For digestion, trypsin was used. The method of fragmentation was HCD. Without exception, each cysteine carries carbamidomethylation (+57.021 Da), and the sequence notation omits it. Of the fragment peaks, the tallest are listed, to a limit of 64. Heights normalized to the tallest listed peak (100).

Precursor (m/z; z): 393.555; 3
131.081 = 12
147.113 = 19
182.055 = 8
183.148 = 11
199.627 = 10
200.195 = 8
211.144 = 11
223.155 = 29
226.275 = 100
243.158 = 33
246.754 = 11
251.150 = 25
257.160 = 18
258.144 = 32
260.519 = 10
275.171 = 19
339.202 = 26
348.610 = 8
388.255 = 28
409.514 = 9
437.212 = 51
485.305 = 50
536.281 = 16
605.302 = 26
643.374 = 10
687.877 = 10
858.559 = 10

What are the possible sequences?
1) HIADVSAPLQK (99%)

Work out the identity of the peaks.
* 147.113 = y1
* 275.171 = y2
* 388.255 = y3
* 485.305 = y4
* 243.158 = y4^2+
* 643.374 = y6
* 251.150 = b2
* 437.212 = b4
* 536.281 = b5
* 257.160 = y2-H2O
* 258.144 = y2-NH3
* 605.302 = b6-H2O
* 223.155 = a2
* 183.148 = PL-CO internal
* 211.144 = PL internal
* 339.202 = PLQ internal

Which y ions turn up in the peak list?
y1, y2, y3, y4 and y6.